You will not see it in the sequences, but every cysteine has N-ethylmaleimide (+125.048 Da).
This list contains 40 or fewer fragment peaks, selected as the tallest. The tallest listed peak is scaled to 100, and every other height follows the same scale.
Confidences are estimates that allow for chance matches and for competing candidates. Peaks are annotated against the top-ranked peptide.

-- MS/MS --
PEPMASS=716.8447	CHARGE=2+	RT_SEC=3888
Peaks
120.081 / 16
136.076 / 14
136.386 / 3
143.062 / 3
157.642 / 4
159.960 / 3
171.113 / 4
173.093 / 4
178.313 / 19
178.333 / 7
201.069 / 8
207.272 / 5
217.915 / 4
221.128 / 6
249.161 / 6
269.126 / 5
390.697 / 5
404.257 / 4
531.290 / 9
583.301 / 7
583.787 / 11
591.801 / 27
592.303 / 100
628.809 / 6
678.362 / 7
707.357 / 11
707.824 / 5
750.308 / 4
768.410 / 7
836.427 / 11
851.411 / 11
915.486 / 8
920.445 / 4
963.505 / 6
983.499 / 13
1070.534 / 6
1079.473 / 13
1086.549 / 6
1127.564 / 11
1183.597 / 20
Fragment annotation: 120.08 imm. F; 531.29 y5; 628.81 y12-H2O^2; 678.36 y6; 836.43 y8; 983.50 y9; 1070.53 y10; 1127.56 y11
Possible identities:
#1 SAFGSFGTFPSTAR (90%)
Theoretical neutral mass: 1431.6783 Da
Precursor error: -2.4 ppm
Cleavages seen: 6 of 13
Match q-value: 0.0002
Neutral mass: 1431.675 Da

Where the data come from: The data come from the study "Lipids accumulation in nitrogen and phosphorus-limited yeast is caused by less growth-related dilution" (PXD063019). Organisms in this study: Yarrowia lipolytica and Rhodotorula toruloides. Enzymatic digestion was performed using trypsin. Fragmentation was carried out by HCD.